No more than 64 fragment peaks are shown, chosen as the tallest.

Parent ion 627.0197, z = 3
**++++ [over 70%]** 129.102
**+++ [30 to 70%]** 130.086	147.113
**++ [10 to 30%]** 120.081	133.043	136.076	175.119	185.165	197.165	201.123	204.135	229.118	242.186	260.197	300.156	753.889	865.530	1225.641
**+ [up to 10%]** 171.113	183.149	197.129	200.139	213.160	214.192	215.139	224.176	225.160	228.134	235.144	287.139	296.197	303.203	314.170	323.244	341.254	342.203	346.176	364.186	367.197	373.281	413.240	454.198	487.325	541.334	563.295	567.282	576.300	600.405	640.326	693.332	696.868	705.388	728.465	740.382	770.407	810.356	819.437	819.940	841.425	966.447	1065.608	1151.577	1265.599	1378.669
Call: KLVEALC(cam)AEHQINLIK (near certain, 99%)
Calculated mass: 1878.0397 Da; Intensity explained: 61%; Organism: Homo sapiens; Residues the ladder does not order: K1-L2, A8-E9
Interpreted peaks: 129.102 y1-H2O | 147.113 y1 | 130.086 y1-NH3 | 300.156 int(VEA) | 260.197 y2 | 865.530 y7 | 753.889 b13++ | 242.186 b2 | 1225.641 y10 | 133.043 immonium C(cam) | 705.388 y12++ | 728.465 y6 | 600.405 y5 | 696.868 b12++ | 487.325 y4 | 413.240 int(LVEA) | 341.254 b3 | 224.176 b2-H2O | 314.170 int(EAL) | 640.326 b11++ | 819.940 y14++ isotope | 225.160 b2-NH3 | 342.203 int(LVE) | 576.300 b10++ | 541.334 b5 | 1065.608 y9 | 1151.577 b10 | 819.437 y14++ | 214.192 a2 | 323.244 b3-H2O | 373.281 y3

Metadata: This sample is of Homo sapiens origin. The sample: clinical group: histologically normal; time: fetal; material: liver; extract: basic reversed-phase peptide fractionation; method: basic reversed-phase fractionation, LTQ Orbitrap Elite; fraction: 18. Frag. method: HCD.